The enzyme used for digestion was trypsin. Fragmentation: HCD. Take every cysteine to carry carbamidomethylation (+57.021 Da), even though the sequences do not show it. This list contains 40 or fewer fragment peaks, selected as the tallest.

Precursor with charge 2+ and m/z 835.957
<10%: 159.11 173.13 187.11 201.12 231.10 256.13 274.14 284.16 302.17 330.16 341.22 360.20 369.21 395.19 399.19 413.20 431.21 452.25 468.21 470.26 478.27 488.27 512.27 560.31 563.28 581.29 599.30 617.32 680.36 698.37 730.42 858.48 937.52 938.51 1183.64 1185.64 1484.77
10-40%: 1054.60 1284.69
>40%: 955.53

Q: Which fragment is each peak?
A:
360.20 y3
560.31 y5
730.42 y7
858.48 y8
955.53 y9
478.27 y9²⁺
1054.60 y10
1183.64 y11
1284.69 y12
187.11 b2
274.14 b3
488.27 b5
617.32 b6
937.52 y9-H2O
938.51 y9-NH3
256.13 b3-H2O
369.21 b4-H2O
470.26 b5-H2O
599.30 b6-H2O
698.37 b7-H2O
159.11 a2
173.13 internal SL-CO
201.12 internal SL
231.10 internal TE
284.16 internal SLT-H2O
302.17 internal SLT
330.16 internal TEV
431.21 internal SLTE

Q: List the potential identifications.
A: SVSLTEVPQGLTVQGR
Confidence: confident, 99%